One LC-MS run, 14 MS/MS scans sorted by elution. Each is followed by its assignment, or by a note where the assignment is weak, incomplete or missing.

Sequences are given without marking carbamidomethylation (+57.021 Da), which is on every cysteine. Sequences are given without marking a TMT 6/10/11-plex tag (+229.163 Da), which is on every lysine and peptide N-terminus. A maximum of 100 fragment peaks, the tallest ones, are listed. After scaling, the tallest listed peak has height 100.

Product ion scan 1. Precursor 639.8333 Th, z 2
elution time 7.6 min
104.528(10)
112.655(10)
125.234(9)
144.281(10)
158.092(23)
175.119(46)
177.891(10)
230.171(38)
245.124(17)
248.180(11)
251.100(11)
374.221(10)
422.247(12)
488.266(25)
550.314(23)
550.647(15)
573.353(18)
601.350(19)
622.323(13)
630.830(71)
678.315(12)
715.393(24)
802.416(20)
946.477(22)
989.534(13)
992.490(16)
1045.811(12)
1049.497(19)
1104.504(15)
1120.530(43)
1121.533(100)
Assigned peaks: 158.092: y1-NH3+ | 175.119: y1+ | 230.171: intact tag | 245.124: y2-NH3+ | 374.221: b2+ | 488.266: b3+ | 573.353: a4+ | 601.350: b4+ | 630.830: parent-H2O++ | 678.315: y7+ | 715.393: b5+ | 946.477: b8+
Assignment: GSNLNSSGASR (0.99)
Share of listed intensity explained: 47% | Protein's organism: Gallus gallus | Observed mass: 1277.652 Da | Order taken from the database: G1-S2, S6-G8, A9-S10

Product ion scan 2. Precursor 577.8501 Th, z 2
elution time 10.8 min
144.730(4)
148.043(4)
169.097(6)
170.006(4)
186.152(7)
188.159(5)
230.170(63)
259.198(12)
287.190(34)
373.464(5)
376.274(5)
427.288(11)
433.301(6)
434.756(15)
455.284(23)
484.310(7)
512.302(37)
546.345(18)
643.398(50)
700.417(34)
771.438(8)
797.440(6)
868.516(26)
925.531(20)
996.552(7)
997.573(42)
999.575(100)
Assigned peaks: -
Assignment: no reliable match
Observed mass: 1153.686 Da

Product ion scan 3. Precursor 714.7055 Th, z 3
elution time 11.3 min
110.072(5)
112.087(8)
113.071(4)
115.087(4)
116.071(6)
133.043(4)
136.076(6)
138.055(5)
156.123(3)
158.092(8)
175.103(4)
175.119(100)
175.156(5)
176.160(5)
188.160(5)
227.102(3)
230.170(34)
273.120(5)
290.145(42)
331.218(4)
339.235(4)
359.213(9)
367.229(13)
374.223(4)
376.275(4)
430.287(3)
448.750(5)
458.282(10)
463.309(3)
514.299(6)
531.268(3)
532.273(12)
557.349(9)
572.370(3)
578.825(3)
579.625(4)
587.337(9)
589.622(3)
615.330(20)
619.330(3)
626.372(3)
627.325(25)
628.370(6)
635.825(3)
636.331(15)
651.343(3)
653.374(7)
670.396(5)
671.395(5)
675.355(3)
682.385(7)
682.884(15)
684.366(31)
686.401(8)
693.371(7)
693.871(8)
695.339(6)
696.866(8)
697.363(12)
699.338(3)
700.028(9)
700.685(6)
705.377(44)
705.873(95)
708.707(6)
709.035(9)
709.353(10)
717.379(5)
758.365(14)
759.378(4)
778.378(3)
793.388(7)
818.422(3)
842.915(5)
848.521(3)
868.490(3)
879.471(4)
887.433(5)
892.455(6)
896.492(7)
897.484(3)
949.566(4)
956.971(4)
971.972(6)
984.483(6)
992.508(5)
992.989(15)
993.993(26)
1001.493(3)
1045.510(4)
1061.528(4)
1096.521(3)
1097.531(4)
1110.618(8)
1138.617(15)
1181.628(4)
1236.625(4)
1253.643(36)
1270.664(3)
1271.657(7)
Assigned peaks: 112.087: R-NH3 immonium | 133.043: C(cam) immonium | 158.092: y1-NH3+ | 175.119: y1+ | 230.170: intact tag | 331.218: a1+ | 359.213: b1+ | 430.287: a2+ | 458.282: b2+ | 557.349: b3+ | 572.370: y3-NH3+ | 619.330: y9++ | 708.707: parent-H2O+++ | 709.035: parent-NH3+++ | 717.379: b4+ | 793.388: y12++ | 818.422: b5+ | 842.915: y13++ | 848.521: y6+ | 892.455: y14++ | 949.566: y7+ | 984.483: b14++
Assignment: EVVCTSCQTGTTGKR (0.80)
Observed mass: 2141.095 Da

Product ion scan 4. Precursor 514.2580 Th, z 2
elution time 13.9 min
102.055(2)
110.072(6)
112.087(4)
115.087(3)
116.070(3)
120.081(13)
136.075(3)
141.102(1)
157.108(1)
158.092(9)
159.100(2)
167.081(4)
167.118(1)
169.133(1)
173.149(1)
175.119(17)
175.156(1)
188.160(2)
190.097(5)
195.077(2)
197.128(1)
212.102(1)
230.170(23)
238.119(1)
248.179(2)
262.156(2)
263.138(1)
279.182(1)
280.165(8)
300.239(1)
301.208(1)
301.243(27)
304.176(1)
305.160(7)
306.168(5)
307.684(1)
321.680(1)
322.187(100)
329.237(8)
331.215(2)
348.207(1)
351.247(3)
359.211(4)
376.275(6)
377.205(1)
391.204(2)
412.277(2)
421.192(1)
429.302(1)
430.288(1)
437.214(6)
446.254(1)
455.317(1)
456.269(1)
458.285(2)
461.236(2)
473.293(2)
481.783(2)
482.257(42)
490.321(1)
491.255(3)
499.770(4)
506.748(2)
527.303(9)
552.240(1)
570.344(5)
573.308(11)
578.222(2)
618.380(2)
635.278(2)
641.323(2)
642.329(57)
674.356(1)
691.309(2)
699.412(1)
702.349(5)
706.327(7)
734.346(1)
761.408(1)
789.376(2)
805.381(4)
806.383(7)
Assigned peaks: -
Assignment: no peptide assigned
Observed mass: 1026.501 Da

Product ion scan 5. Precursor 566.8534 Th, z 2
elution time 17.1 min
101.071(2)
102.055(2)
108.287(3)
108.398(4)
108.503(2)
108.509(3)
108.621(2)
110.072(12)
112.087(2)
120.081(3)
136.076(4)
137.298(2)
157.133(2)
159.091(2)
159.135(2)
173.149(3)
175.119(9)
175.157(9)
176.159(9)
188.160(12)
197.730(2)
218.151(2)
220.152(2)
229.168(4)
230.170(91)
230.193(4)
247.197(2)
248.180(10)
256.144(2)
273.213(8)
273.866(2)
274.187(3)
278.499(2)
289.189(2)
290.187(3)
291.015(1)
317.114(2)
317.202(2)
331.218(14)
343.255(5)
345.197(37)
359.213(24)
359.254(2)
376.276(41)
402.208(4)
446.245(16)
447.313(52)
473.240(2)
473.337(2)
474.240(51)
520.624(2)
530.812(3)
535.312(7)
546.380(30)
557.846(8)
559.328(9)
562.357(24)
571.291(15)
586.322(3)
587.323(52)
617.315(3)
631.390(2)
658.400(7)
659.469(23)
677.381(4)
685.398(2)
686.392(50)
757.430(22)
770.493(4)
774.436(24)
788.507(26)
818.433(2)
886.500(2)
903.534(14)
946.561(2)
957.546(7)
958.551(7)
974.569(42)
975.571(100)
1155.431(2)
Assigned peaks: -
Assignment: unassigned
Observed mass: 1131.692 Da

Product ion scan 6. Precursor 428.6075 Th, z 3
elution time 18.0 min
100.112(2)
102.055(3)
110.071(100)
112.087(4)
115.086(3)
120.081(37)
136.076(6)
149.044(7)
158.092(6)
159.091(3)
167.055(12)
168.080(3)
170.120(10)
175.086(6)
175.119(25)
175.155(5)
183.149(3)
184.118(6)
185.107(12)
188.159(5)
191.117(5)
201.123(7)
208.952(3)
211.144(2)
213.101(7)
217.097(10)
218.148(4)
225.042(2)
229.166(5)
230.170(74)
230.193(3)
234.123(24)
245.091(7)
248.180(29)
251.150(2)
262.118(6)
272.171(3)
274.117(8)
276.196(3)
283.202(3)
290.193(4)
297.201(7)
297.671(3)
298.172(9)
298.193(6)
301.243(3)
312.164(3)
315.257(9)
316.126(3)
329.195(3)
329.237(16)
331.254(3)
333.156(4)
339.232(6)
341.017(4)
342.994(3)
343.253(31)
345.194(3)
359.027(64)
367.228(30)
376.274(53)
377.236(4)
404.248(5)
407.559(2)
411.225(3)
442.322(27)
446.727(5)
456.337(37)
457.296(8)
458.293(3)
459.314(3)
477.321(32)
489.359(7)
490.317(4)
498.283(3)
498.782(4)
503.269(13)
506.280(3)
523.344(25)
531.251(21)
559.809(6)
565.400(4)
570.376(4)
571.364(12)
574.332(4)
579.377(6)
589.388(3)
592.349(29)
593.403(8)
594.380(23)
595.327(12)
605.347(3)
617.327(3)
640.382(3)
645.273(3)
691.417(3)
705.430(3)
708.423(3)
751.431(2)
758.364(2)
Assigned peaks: 110.071: H immonium | 230.170: intact tag | 290.193: b3++ | 301.243: a1+ | 329.237: b1+ | 376.274: y1+ | 404.248: b5++ | 442.322: b2+ | 459.314: y2-H2O+ | 477.321: y2+ | 574.332: y3-H2O+ | 579.377: b3+ | 592.349: y3+ | 705.430: y4+
Assignment: VIHIDTK (0.80)
Observed mass: 1282.801 Da

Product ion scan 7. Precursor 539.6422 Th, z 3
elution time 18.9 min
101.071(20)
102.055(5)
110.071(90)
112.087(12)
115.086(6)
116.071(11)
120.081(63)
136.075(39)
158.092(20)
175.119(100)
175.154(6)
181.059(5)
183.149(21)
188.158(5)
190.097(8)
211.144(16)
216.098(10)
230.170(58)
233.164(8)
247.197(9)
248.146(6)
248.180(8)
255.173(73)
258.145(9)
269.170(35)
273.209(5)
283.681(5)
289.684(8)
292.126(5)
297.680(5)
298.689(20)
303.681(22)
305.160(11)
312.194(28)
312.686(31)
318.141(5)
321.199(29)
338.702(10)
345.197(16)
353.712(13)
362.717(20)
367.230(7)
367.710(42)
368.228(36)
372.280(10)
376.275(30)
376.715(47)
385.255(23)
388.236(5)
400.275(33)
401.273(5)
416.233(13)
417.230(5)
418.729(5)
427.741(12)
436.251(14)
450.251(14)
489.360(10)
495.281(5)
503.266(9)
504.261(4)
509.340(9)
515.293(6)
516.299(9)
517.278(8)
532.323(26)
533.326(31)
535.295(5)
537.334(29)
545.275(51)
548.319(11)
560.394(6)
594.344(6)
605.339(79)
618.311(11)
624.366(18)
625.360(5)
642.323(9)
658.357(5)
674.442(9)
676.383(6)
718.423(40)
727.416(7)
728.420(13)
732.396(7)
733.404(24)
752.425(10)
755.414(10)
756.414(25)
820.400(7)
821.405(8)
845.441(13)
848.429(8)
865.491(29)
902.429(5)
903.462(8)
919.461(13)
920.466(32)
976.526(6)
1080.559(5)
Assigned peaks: -
Assignment: no peptide assigned
Observed mass: 1615.905 Da

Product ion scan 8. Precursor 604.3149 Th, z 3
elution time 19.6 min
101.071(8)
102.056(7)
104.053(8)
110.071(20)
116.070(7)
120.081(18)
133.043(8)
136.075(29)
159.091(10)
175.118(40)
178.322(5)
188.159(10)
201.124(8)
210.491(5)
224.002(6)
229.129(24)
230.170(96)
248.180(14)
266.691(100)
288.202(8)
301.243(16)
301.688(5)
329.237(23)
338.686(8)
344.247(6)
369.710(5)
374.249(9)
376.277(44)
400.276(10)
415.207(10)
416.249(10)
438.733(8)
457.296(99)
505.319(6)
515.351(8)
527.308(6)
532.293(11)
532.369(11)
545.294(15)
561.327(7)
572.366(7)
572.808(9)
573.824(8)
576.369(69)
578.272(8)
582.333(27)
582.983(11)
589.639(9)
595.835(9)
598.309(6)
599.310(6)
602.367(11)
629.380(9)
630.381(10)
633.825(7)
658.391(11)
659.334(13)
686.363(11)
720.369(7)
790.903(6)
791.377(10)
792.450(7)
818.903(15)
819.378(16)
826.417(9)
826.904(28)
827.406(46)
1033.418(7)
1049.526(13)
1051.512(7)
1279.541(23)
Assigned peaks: 102.056: E immonium | 104.053: M immonium | 133.043: C(cam) immonium | 159.091: W immonium | 175.118: y1+ | 230.170: intact tag | 266.691: y2++ | 416.249: b1+ | 515.351: y2-NH3+ | 532.369: y2+ | 545.294: b2+ | 598.309: parent-H2O+++ | 630.381: y3-NH3+ | 633.825: y8++ | 659.334: b3+ | 818.903: b9++ | 819.378: b4+ | 1279.541: b8+
Assignment: WENCMTIDKR (0.45)
Observed mass: 1809.923 Da

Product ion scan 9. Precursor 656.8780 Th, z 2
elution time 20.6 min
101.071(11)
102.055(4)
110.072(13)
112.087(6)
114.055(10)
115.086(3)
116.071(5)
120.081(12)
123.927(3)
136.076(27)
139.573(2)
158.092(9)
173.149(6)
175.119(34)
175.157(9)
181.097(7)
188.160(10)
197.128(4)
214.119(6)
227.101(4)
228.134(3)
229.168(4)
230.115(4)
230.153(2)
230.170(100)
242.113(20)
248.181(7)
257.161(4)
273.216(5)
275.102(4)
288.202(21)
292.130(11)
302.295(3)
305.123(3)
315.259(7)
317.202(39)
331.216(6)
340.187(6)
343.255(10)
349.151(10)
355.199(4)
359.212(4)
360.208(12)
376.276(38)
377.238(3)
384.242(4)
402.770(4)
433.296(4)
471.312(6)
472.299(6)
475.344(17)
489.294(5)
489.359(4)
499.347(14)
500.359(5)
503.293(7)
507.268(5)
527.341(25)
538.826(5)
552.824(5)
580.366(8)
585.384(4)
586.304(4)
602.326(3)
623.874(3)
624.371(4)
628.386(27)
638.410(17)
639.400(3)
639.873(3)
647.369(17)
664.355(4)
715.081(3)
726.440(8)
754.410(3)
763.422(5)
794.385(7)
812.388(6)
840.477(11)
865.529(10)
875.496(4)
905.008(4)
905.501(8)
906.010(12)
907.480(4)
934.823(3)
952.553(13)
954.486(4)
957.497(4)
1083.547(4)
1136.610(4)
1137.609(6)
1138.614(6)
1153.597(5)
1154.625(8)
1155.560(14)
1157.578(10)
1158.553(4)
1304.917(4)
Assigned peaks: -
Assignment: no reliable match
Observed mass: 1311.741 Da

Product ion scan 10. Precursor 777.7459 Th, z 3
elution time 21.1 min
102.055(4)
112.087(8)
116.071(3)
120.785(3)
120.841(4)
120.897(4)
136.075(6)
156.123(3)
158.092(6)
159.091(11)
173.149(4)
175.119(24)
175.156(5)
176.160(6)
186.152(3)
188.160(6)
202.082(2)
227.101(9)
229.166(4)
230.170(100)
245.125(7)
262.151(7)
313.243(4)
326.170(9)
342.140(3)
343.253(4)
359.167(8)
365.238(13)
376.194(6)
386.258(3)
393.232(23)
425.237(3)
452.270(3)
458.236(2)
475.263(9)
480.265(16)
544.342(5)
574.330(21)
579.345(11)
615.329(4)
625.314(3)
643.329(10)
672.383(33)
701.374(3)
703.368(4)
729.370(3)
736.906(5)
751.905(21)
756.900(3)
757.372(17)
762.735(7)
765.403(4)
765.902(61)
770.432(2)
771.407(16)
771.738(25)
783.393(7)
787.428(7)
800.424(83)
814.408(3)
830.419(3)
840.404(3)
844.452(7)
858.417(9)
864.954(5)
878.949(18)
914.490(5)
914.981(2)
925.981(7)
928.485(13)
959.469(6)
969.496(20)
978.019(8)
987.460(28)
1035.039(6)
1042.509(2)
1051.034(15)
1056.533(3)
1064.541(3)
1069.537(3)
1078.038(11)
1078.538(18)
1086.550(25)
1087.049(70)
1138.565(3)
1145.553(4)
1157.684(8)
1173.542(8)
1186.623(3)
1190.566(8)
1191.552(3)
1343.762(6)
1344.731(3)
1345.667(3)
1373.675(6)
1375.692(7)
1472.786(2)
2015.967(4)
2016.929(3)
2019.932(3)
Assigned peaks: -
Assignment: not identified
Observed mass: 2330.216 Da

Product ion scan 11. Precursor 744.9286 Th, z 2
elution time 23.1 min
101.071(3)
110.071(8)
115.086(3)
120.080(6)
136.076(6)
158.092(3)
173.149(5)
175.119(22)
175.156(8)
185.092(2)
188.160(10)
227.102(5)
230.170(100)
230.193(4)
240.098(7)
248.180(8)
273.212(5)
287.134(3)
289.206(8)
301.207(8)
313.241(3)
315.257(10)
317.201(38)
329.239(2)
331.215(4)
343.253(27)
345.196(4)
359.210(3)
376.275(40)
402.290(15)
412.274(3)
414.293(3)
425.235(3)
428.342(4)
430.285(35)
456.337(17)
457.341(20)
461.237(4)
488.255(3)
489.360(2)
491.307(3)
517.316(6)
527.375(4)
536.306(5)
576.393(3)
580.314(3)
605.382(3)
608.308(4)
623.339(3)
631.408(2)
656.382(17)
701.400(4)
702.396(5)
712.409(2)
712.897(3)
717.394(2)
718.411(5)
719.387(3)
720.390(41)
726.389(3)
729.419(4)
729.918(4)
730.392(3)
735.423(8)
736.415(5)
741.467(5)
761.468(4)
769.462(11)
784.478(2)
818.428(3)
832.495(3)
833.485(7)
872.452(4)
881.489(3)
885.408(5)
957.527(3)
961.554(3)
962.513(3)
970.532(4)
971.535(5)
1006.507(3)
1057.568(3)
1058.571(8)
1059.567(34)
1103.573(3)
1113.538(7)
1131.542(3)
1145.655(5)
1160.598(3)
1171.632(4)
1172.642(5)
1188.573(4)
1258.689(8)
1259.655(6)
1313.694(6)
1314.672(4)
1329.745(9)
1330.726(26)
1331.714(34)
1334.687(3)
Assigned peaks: 230.170: intact tag | 289.206: a1+ | 317.201: b1+ | 376.275: y1+ | 402.290: a2+ | 412.274: b2-H2O+ | 430.285: b2+ | 536.306: y2+ | 623.339: y3+ | 656.382: b4+ | 720.390: y4+ | 736.415: parent-NH3++ | 741.467: a5+ | 769.462: b5+ | 962.513: y6+ | 1059.567: y7+ | 1172.642: y8+
Assignment: SLPELPSCK (0.98)
Share of listed intensity explained: 43% | Protein's organism: Gallus gallus | Observed mass: 1487.843 Da | Order taken from the database: none

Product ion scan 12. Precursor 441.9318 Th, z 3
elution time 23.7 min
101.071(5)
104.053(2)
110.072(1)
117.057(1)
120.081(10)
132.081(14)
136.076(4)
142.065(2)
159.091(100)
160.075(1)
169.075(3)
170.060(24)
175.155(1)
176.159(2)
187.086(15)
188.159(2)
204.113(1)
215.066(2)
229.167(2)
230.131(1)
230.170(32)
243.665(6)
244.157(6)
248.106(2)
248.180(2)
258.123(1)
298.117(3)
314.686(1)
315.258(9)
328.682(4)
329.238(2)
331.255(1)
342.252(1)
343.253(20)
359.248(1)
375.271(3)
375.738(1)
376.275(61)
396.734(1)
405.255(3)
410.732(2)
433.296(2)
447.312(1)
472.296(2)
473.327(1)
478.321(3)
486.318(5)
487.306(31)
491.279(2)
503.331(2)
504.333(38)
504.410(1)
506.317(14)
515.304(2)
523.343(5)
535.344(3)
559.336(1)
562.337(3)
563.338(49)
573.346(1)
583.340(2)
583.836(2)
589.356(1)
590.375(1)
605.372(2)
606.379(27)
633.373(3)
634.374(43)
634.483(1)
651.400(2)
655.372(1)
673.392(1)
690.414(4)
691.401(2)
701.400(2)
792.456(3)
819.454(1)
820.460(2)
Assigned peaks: 101.071: Q immonium | 136.076: Y immonium | 159.091: W immonium | 230.170: intact tag | 244.157: y2-NH3++ | 258.123: int(AW) | 315.258: a1+ | 343.253: b1+ | 359.248: y1-NH3+ | 376.275: y1+ | 478.321: a2+ | 487.306: y2-NH3+ | 504.333: y2+ | 506.317: b2+ | 535.344: a3+ | 563.338: b3+ | 606.379: a4+ | 634.374: b4+ | 673.392: y3-NH3+ | 690.414: y3+ | 792.456: a5+ | 820.460: b5+
Assignment: LYGAWQK (0.95)
Share of listed intensity explained: 73% | Protein's organism: Gallus gallus | Observed mass: 1322.774 Da | Order taken from the database: none

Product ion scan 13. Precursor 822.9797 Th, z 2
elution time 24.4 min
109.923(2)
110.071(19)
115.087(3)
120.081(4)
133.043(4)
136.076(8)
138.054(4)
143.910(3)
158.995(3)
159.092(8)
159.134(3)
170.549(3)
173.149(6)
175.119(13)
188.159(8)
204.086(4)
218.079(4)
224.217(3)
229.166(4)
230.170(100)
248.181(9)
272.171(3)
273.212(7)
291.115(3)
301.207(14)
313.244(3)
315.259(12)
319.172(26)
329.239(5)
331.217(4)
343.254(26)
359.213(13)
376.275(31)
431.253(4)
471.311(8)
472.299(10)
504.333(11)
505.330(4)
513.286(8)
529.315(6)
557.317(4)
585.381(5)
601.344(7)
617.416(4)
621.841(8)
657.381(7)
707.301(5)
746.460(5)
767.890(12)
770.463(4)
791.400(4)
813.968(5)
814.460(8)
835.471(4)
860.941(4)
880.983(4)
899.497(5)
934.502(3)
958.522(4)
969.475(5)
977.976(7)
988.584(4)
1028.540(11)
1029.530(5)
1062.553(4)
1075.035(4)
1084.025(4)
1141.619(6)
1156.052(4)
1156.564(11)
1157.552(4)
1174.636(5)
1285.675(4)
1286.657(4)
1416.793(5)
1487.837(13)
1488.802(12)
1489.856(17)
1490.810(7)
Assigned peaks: 230.170: intact tag | 315.259: a1+ | 343.254: b1+ | 376.275: y1+ | 471.311: b2+ | 504.333: y2+ | 617.416: y3+ | 657.381: b4+ | 746.460: y4+ | 770.463: b5+ | 813.968: parent-H2O++ | 814.460: parent-NH3++ | 899.497: b6+ | 988.584: y6+ | 1028.540: b7+ | 1141.619: b8+ | 1174.636: y8+ | 1285.675: y9-NH3+
Assignment: LQGELEEIQK (0.95)
Share of listed intensity explained: 39% | Protein's organism: Gallus gallus | Observed mass: 1643.945 Da | Order taken from the database: G3-E4

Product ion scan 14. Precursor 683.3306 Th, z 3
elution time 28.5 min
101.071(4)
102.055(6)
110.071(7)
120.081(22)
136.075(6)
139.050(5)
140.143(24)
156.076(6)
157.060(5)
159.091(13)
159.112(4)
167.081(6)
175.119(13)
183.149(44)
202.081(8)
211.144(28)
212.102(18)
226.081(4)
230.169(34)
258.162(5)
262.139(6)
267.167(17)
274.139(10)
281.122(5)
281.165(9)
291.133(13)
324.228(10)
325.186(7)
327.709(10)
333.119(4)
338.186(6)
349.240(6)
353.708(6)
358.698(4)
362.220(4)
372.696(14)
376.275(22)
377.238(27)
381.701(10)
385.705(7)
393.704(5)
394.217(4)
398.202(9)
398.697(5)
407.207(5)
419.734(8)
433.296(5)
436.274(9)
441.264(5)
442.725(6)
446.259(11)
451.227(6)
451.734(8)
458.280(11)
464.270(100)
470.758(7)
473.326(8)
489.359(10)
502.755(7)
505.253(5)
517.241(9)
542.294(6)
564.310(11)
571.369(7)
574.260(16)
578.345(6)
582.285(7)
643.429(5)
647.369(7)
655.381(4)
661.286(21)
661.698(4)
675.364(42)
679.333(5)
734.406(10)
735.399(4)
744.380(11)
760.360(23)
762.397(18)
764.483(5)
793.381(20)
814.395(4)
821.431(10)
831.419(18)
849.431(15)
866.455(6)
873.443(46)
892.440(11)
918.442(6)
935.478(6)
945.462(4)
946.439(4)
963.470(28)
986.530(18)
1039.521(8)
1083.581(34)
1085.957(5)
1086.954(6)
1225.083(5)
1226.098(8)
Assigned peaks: -
Assignment: no reliable match
Observed mass: 2046.970 Da

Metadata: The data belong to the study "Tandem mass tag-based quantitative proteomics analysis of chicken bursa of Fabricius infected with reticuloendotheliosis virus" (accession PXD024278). Material from Gallus gallus was analysed. Sample conditions: strain: specific-pathogen-free chicken; material: bursa of Fabricius; fraction: 5. Proteolysis was carried out with trypsin. Measured on Q Exactive Plus (HCD).